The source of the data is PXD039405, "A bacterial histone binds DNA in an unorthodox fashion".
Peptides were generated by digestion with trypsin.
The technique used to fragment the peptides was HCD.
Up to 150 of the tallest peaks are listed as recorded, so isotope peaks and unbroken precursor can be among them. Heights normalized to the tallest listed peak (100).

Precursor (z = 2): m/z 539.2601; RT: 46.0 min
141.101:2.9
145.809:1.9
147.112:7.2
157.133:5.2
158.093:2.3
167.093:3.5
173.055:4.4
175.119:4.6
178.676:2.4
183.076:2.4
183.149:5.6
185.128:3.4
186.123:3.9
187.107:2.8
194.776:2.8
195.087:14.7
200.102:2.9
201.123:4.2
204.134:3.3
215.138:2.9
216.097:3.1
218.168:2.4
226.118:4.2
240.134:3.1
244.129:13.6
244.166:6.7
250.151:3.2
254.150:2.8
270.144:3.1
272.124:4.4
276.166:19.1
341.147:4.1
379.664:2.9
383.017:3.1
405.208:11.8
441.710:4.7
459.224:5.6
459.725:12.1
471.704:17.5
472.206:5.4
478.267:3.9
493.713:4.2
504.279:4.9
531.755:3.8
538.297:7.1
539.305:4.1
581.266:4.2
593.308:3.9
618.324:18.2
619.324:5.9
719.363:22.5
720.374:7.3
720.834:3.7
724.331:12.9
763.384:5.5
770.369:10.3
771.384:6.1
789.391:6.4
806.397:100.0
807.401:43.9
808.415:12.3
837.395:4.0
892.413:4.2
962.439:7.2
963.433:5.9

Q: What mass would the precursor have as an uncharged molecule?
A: Result 1076.506 Da; calc: (m/z − 1.00728) × 2.

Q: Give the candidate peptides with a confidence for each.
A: DGVSTNVETR
Confidence: 99%

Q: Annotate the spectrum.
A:
175.119 y1 +R
276.166 y2 +T
405.208 y3 +E
504.279 y4 +V
618.324 y5 +N
719.363 y6 +T
806.397 y7 +S
173.055 b2 +DG
272.124 b3 +V
158.093 y1-NH3
341.147 b4-H2O
244.129 a3
187.107 int(VS)
216.097 int(TN)
619.324 y5 M+1
807.401 y7 M+1

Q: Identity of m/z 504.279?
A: The peak at m/z 504.279 comes from y4, that is, the last 4 residues (VETR), charge 1+.

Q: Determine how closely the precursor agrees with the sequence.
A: A theoretical m/z of 539.2622 puts the error at -3.9 ppm.